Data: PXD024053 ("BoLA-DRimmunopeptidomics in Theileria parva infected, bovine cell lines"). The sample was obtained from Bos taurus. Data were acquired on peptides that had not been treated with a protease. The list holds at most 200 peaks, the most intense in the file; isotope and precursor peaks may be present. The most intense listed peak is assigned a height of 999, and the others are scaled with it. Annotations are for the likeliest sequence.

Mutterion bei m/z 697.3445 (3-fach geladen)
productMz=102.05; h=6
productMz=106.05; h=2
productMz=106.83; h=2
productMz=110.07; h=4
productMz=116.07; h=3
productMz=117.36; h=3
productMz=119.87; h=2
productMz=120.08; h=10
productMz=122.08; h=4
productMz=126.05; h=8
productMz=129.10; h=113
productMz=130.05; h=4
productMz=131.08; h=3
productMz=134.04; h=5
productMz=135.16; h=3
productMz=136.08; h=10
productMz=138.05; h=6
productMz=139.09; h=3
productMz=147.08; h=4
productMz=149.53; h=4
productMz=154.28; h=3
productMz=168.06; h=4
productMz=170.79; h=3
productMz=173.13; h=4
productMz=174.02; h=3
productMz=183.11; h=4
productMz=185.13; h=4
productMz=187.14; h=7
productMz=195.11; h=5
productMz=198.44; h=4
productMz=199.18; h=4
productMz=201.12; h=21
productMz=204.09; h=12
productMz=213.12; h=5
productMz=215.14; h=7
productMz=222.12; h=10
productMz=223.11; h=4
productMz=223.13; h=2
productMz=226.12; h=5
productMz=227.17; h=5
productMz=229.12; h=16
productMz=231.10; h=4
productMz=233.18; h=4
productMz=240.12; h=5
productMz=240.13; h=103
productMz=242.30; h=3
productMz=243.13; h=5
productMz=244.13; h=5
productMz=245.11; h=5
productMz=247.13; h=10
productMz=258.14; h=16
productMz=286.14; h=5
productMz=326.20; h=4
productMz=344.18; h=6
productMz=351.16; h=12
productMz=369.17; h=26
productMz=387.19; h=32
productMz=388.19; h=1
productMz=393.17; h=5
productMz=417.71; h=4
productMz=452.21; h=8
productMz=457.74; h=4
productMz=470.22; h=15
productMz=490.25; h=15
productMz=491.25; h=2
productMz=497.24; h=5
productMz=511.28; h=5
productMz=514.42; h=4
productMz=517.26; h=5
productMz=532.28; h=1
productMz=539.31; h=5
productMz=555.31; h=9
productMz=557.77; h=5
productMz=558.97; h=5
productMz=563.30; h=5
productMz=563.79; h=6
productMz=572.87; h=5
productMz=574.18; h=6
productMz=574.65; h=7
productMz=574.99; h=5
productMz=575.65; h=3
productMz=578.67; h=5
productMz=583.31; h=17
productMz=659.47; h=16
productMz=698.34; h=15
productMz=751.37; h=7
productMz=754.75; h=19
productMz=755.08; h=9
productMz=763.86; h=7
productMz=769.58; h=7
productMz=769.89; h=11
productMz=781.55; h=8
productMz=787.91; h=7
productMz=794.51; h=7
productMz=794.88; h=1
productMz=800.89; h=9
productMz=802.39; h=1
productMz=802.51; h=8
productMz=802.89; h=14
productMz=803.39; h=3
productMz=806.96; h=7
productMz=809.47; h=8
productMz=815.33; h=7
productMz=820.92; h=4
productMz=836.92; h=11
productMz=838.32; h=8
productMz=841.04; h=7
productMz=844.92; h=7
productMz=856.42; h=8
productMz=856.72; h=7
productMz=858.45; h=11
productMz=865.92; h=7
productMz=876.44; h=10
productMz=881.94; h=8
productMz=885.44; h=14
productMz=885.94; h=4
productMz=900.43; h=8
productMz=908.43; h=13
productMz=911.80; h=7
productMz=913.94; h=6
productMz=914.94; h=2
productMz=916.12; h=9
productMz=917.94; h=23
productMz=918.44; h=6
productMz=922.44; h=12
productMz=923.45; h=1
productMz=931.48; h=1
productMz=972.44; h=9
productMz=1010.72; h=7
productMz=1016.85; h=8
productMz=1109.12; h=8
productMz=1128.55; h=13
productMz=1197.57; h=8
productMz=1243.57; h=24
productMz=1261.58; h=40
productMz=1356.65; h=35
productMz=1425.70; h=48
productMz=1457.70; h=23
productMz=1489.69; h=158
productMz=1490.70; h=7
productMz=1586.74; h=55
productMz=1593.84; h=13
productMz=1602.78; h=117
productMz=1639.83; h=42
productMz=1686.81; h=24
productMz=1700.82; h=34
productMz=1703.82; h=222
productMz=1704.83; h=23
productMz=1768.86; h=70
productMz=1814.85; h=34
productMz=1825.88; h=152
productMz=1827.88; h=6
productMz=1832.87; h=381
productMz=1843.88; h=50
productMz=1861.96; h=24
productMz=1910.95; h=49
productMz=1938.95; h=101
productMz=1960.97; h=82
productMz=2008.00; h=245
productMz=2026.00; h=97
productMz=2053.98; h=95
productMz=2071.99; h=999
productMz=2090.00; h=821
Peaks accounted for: 134.04: y_1 | 247.13: y_2 | 490.25: y_4 | 557.77: y_9^2 | 1261.58: y_10 | 1489.69: y_12 | 1602.78: y_13 | 1703.82: y_14 | 1832.87: y_15 | 1960.97: y_16 | 258.14: b_2 | 387.19: b_3 | 800.89: b_13^2 | 1843.88: b_15 | 922.44: b_15^2 | 229.12: y_2-H2O | 1243.57: y_10-H2O | 1425.70: y_12-CH4SO | 1639.83: y_14-CH4SO | 1686.81: y_14-NH3 | 1768.86: y_15-CH4SO | 1814.85: y_15-H2O | 908.43: y_15-NH3^2 | 240.13: b_2-H2O | 369.17: b_3-H2O | 470.22: b_4-H2O | 583.31: b_5-H2O | 856.42: b_14-NH3^2 | 1825.88: b_15-H2O | 913.94: b_15-NH3^2 | 1938.95: b_16-H2O | 102.05: a_1 | 2090.00: prec | 344.18: internal ETI | 120.08: Imm-F | 388.19: b_3+i | 491.25: y_4+i | 1490.70: y_12+i | 1704.83: y_14+i
Top hit: EKETIEVFM[+15.9949]RSSFKDID
Match confidence: 0.99
Formula: C91H144N22O32S
Calculated mass: 2089.0038 Da
Precursor mass error: +3.8 ppm
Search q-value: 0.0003
Organism: Bos taurus
Measured neutral mass: 2089.012 Da
Residues whose order the peaks leave open: E6-V7, M9-F13, K14-D15